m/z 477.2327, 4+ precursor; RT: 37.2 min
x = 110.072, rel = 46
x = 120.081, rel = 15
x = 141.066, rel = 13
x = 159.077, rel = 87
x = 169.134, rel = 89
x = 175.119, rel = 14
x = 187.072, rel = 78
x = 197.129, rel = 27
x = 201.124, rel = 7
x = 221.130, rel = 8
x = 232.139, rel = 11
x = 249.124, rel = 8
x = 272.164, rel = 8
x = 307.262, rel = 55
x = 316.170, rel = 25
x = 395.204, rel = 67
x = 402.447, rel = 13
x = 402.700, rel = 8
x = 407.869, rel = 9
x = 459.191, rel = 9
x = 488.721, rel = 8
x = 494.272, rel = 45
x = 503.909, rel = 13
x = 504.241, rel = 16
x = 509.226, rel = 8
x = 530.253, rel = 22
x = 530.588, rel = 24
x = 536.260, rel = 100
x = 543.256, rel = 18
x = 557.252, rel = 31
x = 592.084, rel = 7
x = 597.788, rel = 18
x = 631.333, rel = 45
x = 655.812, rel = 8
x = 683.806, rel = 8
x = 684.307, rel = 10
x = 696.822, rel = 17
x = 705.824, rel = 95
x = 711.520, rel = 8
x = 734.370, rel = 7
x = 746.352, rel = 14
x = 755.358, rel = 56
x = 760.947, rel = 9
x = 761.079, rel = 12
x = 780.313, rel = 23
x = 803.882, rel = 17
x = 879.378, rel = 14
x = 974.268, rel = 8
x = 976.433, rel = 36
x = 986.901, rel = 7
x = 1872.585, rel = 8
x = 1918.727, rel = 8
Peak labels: 110.072 Imm-H, 159.077 a2, 175.119 y1, 187.072 b2, 232.139 y2, 272.164 a3, 316.170 y5++, 395.204 y3, 402.447 y13++++, 402.700 y13++++ 13C, 494.272 y4, 503.909 y12+++, 504.241 y12+++ 13C, 536.260 y13+++, 631.333 y5, 746.352 y6, 755.358 y12++, 803.882 y13++
Sequence: DALPITDRDYDHVYGR
Certainty: near certain, 99%
Alternatives: none found
Chemical formula: C83H124N24O28
Mass error: +0.0 ppm
Matched intensity: 50%
Backbone bonds with an ion: 9 of 15
Termini: one end was not made by the enzyme

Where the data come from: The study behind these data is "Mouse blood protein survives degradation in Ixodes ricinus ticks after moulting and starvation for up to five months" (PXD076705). The sample was obtained from Ixodes ricinus. Sample conditions: material: whole tick protein extract (pooled ticks). Enzyme: trypsin. MS2 spectra: HCD, acquired on Q Exactive HF.